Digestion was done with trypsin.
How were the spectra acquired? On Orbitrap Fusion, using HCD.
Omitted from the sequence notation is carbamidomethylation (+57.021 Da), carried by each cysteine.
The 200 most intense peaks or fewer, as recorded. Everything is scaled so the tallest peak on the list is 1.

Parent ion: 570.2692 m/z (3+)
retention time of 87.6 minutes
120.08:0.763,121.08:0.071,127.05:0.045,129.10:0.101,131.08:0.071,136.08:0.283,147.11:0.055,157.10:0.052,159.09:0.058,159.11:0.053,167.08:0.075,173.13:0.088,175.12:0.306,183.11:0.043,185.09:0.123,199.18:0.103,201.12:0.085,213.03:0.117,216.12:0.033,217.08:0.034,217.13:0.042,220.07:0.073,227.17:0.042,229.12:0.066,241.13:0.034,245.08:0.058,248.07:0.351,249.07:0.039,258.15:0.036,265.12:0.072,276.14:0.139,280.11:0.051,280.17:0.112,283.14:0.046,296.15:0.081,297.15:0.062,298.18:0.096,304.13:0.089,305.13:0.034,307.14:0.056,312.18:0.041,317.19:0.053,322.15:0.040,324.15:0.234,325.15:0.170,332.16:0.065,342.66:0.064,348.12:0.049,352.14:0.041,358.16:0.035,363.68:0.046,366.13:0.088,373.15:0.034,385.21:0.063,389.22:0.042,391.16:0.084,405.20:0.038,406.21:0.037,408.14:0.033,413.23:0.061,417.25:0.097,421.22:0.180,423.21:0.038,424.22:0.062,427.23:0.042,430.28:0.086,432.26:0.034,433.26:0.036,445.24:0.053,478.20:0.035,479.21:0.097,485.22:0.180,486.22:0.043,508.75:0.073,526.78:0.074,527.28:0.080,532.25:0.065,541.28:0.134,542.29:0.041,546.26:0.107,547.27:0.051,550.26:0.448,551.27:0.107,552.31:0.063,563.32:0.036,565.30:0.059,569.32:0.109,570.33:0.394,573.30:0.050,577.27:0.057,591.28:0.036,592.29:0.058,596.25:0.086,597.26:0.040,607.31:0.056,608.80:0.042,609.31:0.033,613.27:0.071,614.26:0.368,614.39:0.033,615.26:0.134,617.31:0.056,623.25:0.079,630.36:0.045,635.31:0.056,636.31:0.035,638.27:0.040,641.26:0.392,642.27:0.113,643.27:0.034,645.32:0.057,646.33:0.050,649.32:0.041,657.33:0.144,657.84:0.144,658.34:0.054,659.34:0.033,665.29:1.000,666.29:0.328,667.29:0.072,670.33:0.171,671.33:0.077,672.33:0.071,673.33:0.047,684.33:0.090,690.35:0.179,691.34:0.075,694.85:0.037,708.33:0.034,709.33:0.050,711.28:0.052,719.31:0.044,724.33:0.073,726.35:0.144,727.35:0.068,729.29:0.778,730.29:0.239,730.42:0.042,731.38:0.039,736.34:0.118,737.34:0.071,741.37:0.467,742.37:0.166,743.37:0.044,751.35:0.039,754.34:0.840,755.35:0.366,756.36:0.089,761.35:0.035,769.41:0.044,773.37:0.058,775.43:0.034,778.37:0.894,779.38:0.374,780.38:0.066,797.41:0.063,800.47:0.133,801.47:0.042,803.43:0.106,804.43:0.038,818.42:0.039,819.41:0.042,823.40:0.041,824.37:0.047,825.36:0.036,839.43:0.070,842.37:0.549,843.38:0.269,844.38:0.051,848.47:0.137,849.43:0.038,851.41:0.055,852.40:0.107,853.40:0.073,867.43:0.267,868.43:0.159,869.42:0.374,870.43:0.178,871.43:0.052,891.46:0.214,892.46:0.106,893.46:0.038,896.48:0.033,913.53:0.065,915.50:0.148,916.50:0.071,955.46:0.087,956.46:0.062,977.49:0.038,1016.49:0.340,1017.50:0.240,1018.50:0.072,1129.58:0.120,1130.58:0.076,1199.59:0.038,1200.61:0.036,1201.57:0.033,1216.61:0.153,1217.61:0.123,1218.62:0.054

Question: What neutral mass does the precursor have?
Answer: 1707.786 Da, where the mass equals 3 times (m/z − 1.00728).

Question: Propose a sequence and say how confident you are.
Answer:
1. M(ox)KDSYLILDEYM(ox)R (confidence 99%)

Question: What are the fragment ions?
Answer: 175.12 = y1, 322.15 = y2, 485.22 = y3, 614.26 = y4, 729.29 = y5, 842.37 = y6, 955.46 = y7, 276.14 = b2, 391.16 = b3, 478.20 = b4, 641.26 = b5, 754.34 = b6, 867.43 = b7, 258.15 = y2-CH4SO, 305.13 = y2-NH3, 421.22 = y3-CH4SO, 550.26 = y4-CH4SO, 596.25 = y4-H2O, 665.29 = y5-CH4SO, 711.28 = y5-H2O, 778.37 = y6-CH4SO, 824.37 = y6-H2O, 891.46 = y7-CH4SO, 708.33 = y11-H2O 2+, 373.15 = b3-H2O, 577.27 = b5-CH4SO, 623.25 = b5-H2O, 690.35 = b6-CH4SO, 736.34 = b6-H2O, 803.43 = b7-CH4SO, 849.43 = b7-H2O, 726.35 = a6, 839.43 = a7, 348.12 = DSY-H2O internal, 358.16 = LDE internal, 366.13 = DSY internal, 408.14 = DEY internal, 479.21 = DSYL internal, 136.08 = imm Y, 486.22 = y3 M+1, 551.27 = y4-CH4SO M+1, 597.26 = y4-H2O M+1, 615.26 = y4 M+1, 642.27 = b5 M+1, 643.27 = b5 M+2, 666.29 = y5-CH4SO M+1, 667.29 = y5-CH4SO M+2, 691.34 = b6-CH4SO M+1, 727.35 = a6 M+1, 730.29 = y5 M+1, 737.34 = b6-H2O M+1, 755.35 = b6 M+1, 756.36 = b6 M+2, 779.38 = y6-CH4SO M+1, 780.38 = y6-CH4SO M+2, 804.43 = b7-CH4SO M+1, 843.38 = y6 M+1, 844.38 = y6 M+2, 868.43 = b7 M+1, 892.46 = y7-CH4SO M+1, 893.46 = y7-CH4SO M+2, 956.46 = y7 M+1